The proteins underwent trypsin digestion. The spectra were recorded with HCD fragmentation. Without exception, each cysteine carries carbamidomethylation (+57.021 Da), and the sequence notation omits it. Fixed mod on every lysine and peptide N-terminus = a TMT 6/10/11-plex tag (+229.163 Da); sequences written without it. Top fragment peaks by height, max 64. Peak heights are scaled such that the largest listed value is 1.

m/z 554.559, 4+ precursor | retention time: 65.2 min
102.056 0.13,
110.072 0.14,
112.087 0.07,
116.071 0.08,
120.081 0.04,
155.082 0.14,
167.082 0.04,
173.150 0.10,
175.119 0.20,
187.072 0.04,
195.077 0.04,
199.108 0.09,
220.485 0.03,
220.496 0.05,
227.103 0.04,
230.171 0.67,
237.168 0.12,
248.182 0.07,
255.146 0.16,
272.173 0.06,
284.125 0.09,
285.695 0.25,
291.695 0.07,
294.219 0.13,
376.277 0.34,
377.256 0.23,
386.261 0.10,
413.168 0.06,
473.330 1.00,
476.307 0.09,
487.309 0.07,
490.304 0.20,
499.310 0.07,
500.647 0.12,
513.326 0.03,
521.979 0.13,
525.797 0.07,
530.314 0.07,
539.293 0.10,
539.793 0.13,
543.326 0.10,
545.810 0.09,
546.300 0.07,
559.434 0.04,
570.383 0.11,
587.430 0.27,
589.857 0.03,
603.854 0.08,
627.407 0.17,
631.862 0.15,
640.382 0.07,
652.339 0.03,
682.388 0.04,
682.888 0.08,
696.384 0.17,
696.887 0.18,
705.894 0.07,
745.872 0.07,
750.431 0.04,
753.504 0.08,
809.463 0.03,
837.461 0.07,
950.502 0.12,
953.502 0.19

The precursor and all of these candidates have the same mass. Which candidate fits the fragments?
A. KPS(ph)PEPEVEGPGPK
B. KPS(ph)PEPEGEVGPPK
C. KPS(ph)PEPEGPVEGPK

KPS(ph)PEPEGEVGPPK (B).

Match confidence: 99%
Interpreted peaks:
E immonium	102.056
int GP	155.082
int EG	187.072
int PE-CO	199.108
int PE	227.103
whole tag	230.171
y2^2+	237.168
int PEG	284.125
y3^2+	285.695
b1^2+	294.219
y1	376.277
b3-H3PO4^2+	377.256
int EPEG	413.168
y2	473.330
b5-H3PO4^2+	490.304
b5^2+	539.293
b5^2+ isotope	539.793
a1	559.434
y3	570.383
b1	587.430
y4	627.407
b8-H3PO4^2+	631.862
b7^2+	652.339
b9-H3PO4^2+	696.384
b9-H3PO4^2+ isotope	696.887
b3-H3PO4	753.504